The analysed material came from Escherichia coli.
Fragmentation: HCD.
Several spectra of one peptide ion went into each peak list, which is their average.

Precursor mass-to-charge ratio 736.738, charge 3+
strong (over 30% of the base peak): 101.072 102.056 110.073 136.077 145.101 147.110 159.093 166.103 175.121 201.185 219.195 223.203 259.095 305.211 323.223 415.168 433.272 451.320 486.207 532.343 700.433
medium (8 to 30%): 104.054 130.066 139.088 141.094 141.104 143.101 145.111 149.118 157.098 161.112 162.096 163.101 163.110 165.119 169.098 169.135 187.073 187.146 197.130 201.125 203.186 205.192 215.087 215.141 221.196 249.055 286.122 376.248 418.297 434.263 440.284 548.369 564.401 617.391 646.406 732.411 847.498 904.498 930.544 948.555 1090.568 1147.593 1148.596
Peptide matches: {"[iTRAQ8plex]-QVPAFTLGGEATDIVVMR": "99%"}
Modifications: an iTRAQ 8-plex tag on the N-terminus
Molecular formula: C91[13C]7H162N25[15N]O29S
Calculated monoisotopic mass: 2207.1927 Da
Explained intensity: 28%
Stretches of unproven order: P3-A4, G9-E10, A11-T12, I14-M17
Fragment ions:
Q immonium	101.072
E immonium	102.056
M immonium	104.054
y1	175.121
intact tag	305.211
b1	433.272
b2	532.343
y5	617.391
b4	700.433
y6	732.411
b5	847.498
y8	904.498
b6-18	930.544
b6	948.555
y10	1090.568
y11	1147.593
y11 iso1	1148.596